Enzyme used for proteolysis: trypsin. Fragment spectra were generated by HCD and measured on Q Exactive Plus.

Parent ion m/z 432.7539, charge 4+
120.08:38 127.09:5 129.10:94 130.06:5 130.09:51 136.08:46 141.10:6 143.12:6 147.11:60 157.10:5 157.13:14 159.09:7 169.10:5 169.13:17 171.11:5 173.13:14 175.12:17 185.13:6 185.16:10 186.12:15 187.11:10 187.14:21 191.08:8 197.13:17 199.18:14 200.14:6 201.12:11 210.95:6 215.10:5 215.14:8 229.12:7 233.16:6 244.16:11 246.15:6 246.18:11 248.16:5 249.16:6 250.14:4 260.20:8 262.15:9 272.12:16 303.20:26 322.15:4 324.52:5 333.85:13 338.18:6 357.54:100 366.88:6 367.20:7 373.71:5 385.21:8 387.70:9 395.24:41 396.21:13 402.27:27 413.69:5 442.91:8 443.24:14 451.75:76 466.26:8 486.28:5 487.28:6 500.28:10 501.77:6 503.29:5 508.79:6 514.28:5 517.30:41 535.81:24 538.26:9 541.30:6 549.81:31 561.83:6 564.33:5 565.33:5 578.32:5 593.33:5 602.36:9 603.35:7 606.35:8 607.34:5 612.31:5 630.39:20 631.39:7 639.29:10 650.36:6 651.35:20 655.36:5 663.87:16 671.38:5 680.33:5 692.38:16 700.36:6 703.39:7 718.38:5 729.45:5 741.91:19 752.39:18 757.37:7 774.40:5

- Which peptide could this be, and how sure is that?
    GRERFAGKPVIDVGVK: firm

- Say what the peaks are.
  120.08 = immonium F; 129.10 = y1-H2O; 130.09 = y1-NH3; 147.11 = y1; 246.18 = y2; 250.14 = b4^2+; 272.12 = int. DVG; 303.20 = y3; 333.85 = b9^3+; 366.88 = b10^3+; 385.21 = int. IDVG; 387.70 = b7^2+; 402.27 = y4; 442.91 = b12^3+; 451.75 = b8^2+; 500.28 = b9^2+; 517.30 = y5; 541.30 = b10-NH3^2+; 549.81 = b10^2+; 606.35 = b11^2+; 663.87 = b12^2+; 729.45 = y7; 741.91 = b14^2+; 757.37 = b7-NH3; 774.40 = b7

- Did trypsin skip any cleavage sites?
  The number of missed sites is 2: after R2 and R4.